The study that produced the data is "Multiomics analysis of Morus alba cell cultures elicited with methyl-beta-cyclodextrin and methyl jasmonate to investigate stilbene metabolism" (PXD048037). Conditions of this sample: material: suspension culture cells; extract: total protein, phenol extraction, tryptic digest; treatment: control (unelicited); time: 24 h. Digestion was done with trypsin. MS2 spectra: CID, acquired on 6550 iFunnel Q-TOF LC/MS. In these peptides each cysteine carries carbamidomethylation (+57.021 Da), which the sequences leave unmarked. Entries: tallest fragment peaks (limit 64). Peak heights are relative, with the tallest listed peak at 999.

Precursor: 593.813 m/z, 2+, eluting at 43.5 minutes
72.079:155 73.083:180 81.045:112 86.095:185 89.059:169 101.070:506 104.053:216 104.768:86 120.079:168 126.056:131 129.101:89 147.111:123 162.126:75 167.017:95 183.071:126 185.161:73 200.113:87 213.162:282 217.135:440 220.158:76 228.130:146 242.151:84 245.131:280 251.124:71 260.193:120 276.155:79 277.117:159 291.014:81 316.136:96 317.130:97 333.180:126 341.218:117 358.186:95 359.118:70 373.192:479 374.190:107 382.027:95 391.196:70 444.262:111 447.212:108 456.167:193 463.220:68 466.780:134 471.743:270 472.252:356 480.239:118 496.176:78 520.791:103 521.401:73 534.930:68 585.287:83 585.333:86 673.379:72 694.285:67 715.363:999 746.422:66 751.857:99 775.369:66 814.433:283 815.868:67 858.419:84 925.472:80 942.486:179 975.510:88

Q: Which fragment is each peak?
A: imm(V) at 72.079, imm(L/I) at 86.095, imm(Q) at 101.070, imm(M) at 104.053, y1-H2O at 129.101, y1 at 147.111, a2 at 217.135, internal LQ at 242.151, b2 at 245.131, y2 at 260.193, internal LQV at 341.218, y6++ at 358.186, internal QDD at 359.118, b3 at 373.192, a4 at 444.262, y8++ at 471.743, b4 at 472.252, precursor-NH3++ at 585.287, y6 at 715.363, y7 at 814.433, y8-NH3 at 925.472, y8 at 942.486

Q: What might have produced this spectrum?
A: MLQVPQDDIK
Reliability: 98%

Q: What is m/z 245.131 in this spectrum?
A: The ion b2 gives the peak at m/z 245.131; it corresponds to the first 2 residues (ML), charge 1+.

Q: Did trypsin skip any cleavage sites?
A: The peptide contains none.

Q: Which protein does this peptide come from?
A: Outer envelope pore protein 37 (L484_020346, W9RFB9, Morus notabilis), residues 310 to 319.